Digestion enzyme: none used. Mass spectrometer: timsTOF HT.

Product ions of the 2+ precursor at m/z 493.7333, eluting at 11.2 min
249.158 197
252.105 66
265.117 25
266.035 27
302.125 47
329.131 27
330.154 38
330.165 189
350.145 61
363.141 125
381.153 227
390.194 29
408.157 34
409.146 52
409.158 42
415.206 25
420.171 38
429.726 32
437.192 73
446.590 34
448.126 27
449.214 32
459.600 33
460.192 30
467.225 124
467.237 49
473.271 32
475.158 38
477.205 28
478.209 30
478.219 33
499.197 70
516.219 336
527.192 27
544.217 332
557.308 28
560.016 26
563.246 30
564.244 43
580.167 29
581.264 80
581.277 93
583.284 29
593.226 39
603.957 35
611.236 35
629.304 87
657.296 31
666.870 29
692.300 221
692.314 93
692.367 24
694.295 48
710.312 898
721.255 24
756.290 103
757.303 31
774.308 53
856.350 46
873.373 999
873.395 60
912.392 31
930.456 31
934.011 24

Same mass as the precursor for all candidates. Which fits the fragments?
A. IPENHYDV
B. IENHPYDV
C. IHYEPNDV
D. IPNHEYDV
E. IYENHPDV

Choice E (IYENHPDV).

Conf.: firm
What each peak is:
- y3+, 330.165
- y4+, 467.225
- y5+, 581.264
- y6+, 710.312
- y7+, 873.373
- y7++, 437.192
- b5+, 657.296
- y4-H2O+, 449.214
- y5-NH3+, 564.244
- y6-H2O+, 692.300
- y7-NH3+, 856.350
- a2+, 249.158
- a5+, 629.304
- internal-HPD, 350.145
- internal-ENH-H2O, 363.141
- internal-ENH, 381.153
- internal-YENH, 544.217